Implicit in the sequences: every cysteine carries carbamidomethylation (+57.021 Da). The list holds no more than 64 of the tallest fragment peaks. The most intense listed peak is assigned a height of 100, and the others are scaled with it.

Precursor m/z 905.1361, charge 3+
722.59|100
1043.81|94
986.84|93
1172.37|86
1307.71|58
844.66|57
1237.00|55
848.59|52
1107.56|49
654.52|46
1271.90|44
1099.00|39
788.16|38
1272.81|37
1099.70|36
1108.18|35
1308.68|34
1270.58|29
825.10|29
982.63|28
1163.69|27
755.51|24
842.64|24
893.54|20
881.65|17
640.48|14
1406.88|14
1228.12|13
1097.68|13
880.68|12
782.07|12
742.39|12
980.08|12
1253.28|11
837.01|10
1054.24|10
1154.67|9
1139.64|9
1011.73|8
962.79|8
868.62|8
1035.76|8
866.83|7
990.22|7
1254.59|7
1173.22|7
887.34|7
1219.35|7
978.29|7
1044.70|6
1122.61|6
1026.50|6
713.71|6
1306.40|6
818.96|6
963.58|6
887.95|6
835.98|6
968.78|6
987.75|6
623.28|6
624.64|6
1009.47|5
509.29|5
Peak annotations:
| m/z | ion |
|---|---|
| 640.48 | y5 |
| 755.51 | y6 +D |
| 868.62 | y7 +L |
| 982.63 | y8 +N |
| 1097.68 | y9 +D |
| 1307.71 | y11 +PI |
| 654.52 | y11²⁺ |
| 722.59 | y12²⁺ +K[Label:13C(6)15N(2)] |
| 788.16 | y13²⁺ +M |
| 844.66 | y14²⁺ +L |
| 986.84 | y17²⁺ +GVQ |
| 1043.81 | y18²⁺ +N |
| 1107.56 | y19²⁺ +Q |
| 1172.37 | y20²⁺ +E |
| 782.07 | y20³⁺ |
| 1237.00 | y21²⁺ +E |
| 825.10 | y21³⁺ |
| 848.59 | y22³⁺ +A |
| 742.39 | b7 |
| 1026.50 | b10 +GVQ |
| 1139.64 | b11 +L |
| 1270.58 | b12 +M |
| 1406.88 | b13 +K[Label:13C(6)15N(2)] |
| 866.83 | b16²⁺ +PID |
| 980.08 | b18²⁺ +NL |
| 509.29 | y4-NH3 |
| 1009.47 | b10-NH3 |
| 1122.61 | b11-NH3 |
| 1308.68 | y11+i |
Proposed peptides: {"GLAEEQNGVQLMK[Label:13C(6)15N(2)]PIDNLDNLLDR[Label:13C(6)15N(4)]": 0.99}
Modifications: a heavy SILAC label on K13 and a heavy SILAC label on R24
Precursor error: -0.2 ppm
Explained intensity: 68%
Protein match: Fructose-bisphosphate aldolase class 1 (fda, A6QK93)
Position in protein: 105-128
Protein's organism: Staphylococcus aureus
Measured neutral mass: 2712.386 Da
Stretches of unproven order: G1-L2, G8-Q10, P14-I15, N20-R24

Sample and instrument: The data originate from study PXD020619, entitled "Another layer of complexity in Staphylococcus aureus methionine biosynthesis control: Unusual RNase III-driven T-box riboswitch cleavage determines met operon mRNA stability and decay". Species sampled: Staphylococcus aureus subsp. aureus str. Newman. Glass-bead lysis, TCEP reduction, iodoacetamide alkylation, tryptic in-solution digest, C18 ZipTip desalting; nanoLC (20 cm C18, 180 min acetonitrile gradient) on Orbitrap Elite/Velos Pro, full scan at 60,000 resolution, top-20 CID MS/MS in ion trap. Digest: trypsin. The spectra were recorded with CID fragmentation. Fragment masses are of low resolution, good to about 0.5 m/z.